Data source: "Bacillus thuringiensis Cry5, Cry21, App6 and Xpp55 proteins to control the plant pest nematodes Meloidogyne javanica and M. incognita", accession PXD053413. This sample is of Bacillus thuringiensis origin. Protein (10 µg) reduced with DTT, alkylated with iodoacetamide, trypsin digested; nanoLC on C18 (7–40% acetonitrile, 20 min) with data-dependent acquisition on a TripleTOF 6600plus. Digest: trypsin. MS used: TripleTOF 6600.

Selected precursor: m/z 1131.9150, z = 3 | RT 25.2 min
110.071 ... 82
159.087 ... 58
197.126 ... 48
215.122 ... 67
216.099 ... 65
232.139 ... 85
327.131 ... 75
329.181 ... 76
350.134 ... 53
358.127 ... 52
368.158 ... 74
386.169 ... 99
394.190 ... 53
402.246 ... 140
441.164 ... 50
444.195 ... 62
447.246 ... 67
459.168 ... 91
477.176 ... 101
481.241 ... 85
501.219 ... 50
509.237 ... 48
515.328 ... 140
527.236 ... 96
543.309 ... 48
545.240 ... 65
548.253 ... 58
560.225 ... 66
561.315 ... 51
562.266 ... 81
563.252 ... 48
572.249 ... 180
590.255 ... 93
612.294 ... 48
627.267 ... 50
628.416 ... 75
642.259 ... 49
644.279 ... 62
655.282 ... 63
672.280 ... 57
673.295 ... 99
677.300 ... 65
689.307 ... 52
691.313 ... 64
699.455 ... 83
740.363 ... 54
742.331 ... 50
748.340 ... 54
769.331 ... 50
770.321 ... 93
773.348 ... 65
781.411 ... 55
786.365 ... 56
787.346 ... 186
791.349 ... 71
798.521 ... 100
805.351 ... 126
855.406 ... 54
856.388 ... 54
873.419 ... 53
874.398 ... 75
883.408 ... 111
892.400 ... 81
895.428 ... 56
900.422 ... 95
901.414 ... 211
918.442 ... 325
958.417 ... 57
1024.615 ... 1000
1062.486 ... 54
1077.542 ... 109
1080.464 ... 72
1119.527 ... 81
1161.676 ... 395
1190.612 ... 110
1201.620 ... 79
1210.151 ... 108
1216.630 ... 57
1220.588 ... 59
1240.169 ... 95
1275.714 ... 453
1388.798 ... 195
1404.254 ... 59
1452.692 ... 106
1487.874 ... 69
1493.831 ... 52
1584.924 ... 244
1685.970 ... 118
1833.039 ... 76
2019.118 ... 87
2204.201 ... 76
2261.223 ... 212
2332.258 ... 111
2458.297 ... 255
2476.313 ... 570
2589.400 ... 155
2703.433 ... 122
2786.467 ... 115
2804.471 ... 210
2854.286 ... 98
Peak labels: 232.139 -> y2; 402.246 -> y4; 515.328 -> y5; 628.416 -> y6; 699.455 -> y7; 798.521 -> y8; 1024.615 -> y10; 1161.676 -> y11; 1275.714 -> y12; 1388.798 -> y13; 1487.874 -> y14; 1584.924 -> y15; 1685.970 -> y16; 1833.039 -> y17; 2019.118 -> y18; 2204.201 -> y20; 2261.223 -> y21; 2332.258 -> y22; 1210.151 -> y23²⁺; 2476.313 -> y24; 2589.400 -> y25; 2703.433 -> y26; 2804.471 -> y27; 216.099 -> b3; 477.176 -> b5; 590.255 -> b6; 691.313 -> b7; 805.351 -> b8; 918.442 -> b9; 1062.486 -> b11; 2458.297 -> y24-H2O; 2786.467 -> y27-H2O; 459.168 -> b5-H2O; 572.249 -> b6-H2O; 673.295 -> b7-H2O; 787.346 -> b8-H2O; 900.422 -> b9-H2O; 901.414 -> b9-NH3; 562.266 -> a6; 329.181 -> int. ITN; 561.315 -> int. PVINH; 110.071 -> immonium H
Plausible peptides: {"GASC(cam)TITNIGSAGGQWFTPVINHPEVAILGIGR": "99%"}
Modified residues: carbamidomethylation on C4
Molecular formula: C150H237N43O45S
Theoretical neutral mass: 3392.7299 Da
Mass error: -2.0 ppm
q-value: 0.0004
Neutral mass: 3392.723 Da